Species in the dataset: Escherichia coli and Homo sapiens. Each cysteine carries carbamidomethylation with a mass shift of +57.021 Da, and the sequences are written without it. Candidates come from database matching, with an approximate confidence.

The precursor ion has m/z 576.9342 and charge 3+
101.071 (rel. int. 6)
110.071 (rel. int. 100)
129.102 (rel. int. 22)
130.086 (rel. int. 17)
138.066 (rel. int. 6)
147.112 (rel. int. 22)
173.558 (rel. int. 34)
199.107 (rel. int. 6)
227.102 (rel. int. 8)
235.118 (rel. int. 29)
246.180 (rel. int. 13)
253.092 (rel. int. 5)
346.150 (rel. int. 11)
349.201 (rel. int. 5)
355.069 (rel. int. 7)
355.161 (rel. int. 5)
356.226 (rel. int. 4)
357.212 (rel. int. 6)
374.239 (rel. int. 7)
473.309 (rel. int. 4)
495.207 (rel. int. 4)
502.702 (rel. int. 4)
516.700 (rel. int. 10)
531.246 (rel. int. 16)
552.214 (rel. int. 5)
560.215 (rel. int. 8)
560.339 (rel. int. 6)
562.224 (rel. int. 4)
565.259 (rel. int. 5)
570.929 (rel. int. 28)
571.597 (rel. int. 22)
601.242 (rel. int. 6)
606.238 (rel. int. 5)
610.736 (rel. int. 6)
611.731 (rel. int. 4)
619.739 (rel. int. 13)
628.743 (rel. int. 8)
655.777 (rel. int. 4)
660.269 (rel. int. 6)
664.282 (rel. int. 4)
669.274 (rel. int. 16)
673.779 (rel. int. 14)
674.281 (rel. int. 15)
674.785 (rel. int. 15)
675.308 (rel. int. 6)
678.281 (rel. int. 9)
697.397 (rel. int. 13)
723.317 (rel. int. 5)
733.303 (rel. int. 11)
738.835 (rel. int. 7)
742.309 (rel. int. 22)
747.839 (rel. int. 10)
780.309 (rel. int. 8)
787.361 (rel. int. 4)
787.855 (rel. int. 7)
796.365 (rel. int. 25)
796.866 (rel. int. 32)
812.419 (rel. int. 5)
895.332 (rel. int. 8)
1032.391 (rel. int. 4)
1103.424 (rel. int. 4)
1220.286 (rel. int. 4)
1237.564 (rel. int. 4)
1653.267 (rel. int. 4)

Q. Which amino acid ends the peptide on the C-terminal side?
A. Lysine, written K.

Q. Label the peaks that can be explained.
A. 147.112 = y1+ | 246.180 = y2+ | 374.239 = y3+ | 473.309 = y4+ | 560.339 = y5+ | 697.397 = y6+ | 349.201 = y6++ | 812.419 = y7+ | 1237.564 = y10+ | 747.839 = y12++ | 796.365 = y13++ | 531.246 = y13+++ | 235.118 = b2+ | 780.309 = b6+ | 1032.391 = b8+ | 516.700 = b8++ | 628.743 = b10++ | 678.281 = b11++ | 742.309 = b12++ | 129.102 = y1-H2O+ | 130.086 = y1-NH3+ | 356.226 = y3-H2O+ | 357.212 = y3-NH3+ | 738.835 = y12-H2O++ | 787.361 = y13-H2O++ | 787.855 = y13-NH3++ | 346.150 = b3-H2O+ | 619.739 = b10-H2O++ | 669.274 = b11-H2O++ | 733.303 = b12-H2O++ | 570.929 = precursor-H2O+++ | 199.107 = int(PE-CO) | 227.102 = int(PE) | 253.092 = int(HD) | 355.161 = int(PEQ) | 101.071 = imm. Q | 110.071 = imm. H | 796.866 = y13++ iso1

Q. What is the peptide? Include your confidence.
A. HPEQCQHDHSVQVK
Confidence: 99%